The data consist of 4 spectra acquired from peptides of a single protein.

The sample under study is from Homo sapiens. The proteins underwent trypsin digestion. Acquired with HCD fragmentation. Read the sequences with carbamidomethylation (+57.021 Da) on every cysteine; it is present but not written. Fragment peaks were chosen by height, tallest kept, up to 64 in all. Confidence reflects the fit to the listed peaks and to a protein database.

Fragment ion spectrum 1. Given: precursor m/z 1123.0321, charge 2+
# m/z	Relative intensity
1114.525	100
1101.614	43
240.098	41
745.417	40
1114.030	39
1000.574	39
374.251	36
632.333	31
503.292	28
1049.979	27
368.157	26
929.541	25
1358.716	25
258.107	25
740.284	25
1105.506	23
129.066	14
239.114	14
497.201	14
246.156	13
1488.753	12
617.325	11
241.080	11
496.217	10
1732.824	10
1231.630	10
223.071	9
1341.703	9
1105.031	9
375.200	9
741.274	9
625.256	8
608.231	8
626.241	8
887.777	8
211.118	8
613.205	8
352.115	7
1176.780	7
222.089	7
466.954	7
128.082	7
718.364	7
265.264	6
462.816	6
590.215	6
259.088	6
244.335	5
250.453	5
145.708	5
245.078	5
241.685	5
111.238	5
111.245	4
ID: QQQEEDEQETAALLEEARK
Chance of being right: 0.99
Fragment matches: p-NH3^2 = 1114.525, y10 = 1101.614, b2-NH3 = 240.098, y6 = 745.417, p-H2O^2 = 1114.030, y9 = 1000.574, y3 = 374.251, y5 = 632.333, y4 = 503.292, b18^2 = 1049.979, b3-NH3 = 368.157, y8 = 929.541, y12 = 1358.716, int QE = 258.107, b6-H2O = 740.284, b2-H2O = 239.114, b4-NH3 = 497.201, b4-H2O = 496.217, y12-NH3 = 1341.703, b6-NH3 = 741.274, b5-H2O = 625.256, b5-NH3 = 626.241, int ED = 245.078

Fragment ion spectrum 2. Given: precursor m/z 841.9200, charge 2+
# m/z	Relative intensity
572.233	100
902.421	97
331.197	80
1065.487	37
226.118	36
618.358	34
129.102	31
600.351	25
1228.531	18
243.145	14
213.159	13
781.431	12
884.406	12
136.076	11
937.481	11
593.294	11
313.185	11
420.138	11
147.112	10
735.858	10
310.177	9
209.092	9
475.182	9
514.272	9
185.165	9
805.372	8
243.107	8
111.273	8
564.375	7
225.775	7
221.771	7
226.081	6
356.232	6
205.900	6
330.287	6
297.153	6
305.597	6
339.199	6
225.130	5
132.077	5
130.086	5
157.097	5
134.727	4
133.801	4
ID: VLNKYYPPDFDPSK
Chance of being right: 0.99
Fragment matches: int PPDFD = 572.233, y8 = 902.421, y3 = 331.197, y9 = 1065.487, b5 = 618.358, y1-H2O = 129.102, b5-H2O = 600.351, y10 = 1228.531, int NK = 243.145, b2 = 213.159, b6 = 781.431, y8-H2O = 884.406, Imm-Y = 136.076, y5 = 593.294, y3-H2O = 313.185, y1 = 147.112, y12^2 = 735.858, b3-NH3 = 310.177, int PDFD = 475.182, a2 = 185.165, y7 = 805.372, int LNK = 356.232, y1-NH3 = 130.086

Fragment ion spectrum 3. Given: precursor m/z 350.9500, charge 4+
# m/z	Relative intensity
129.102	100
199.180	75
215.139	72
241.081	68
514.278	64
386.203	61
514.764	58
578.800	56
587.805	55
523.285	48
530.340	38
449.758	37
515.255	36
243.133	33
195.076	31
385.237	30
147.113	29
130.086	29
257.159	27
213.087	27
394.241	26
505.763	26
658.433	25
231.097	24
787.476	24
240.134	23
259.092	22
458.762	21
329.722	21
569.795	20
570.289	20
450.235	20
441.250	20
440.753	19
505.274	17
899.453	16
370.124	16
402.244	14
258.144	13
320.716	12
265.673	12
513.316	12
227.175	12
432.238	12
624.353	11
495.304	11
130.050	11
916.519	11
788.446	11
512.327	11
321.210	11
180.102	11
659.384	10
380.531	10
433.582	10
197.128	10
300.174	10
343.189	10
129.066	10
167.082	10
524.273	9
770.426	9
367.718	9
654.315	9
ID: LLEEEEKRVQK
Chance of being right: 0.99
Fragment matches: y1-H2O = 129.102, a2 = 199.180, int LE-CO = 215.139, int EE-H2O = 241.081, b8^2 = 514.278, y9-H2O^2 = 578.800, y9^2 = 587.805, y8^2 = 523.285, y4 = 530.340, y7-H2O^2 = 449.758, int LE = 243.133, y6-H2O^2 = 385.237, y1 = 147.113, y1-NH3 = 130.086, y4-NH3^2 = 257.159, y6^2 = 394.241, b8-NH3^2 = 505.763, y5 = 658.433, int EE-CO = 231.097, y6 = 787.476, int EE = 259.092, y7^2 = 458.762, y5^2 = 329.722, b8-H2O^2 = 505.274, y2-NH3 = 258.144, y4^2 = 265.673, y4-NH3 = 513.316, b2 = 227.175, y7 = 916.519, y4-H2O = 512.327, y5-NH3^2 = 321.210, b8^3 = 343.189

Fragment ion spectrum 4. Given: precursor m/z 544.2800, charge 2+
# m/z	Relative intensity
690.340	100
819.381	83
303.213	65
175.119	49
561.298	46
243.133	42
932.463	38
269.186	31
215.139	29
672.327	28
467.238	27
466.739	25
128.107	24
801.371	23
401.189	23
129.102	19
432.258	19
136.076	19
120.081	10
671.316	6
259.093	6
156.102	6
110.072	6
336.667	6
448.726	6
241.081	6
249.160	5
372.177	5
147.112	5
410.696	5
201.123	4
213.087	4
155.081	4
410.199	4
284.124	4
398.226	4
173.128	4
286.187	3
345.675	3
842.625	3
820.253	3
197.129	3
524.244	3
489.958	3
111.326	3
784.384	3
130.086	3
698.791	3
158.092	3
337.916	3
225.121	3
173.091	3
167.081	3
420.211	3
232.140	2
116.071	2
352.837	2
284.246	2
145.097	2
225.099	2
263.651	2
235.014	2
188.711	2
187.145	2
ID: [Acetyl]-LLEEEEKR
Chance of being right: 0.90
Fragment matches: y5 = 690.340, y6 = 819.381, y2 = 303.213, y1 = 175.119, y4 = 561.298, int LE = 243.133, y7 = 932.463, b2 = 269.186, int LE-CO = 215.139, y5-H2O = 672.327, y7^2 iso1 = 467.238, y7^2 = 466.739, a1 = 128.107, y6-H2O = 801.371, y6-H2O^2 = 401.189, y3 = 432.258, int EE = 259.093, b1 = 156.102, y5-H2O^2 = 336.667, int EE-H2O = 241.081, int LEE = 372.177, y6^2 = 410.199, b3 = 398.226, y2-NH3 = 286.187, y5^2 = 345.675, y1-NH3 = 158.092

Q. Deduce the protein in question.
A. Splicing factor YJU2 (YJU2, Q9BW85).

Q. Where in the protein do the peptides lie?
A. VLNKYYPPDFDPSK (6-19), LLEEEEKR (113-120), LLEEEEKRVQK (113-123), QQQEEDEQETAALLEEARK (186-204).

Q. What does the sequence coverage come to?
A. Together they cover 44 out of 323 residues (14%).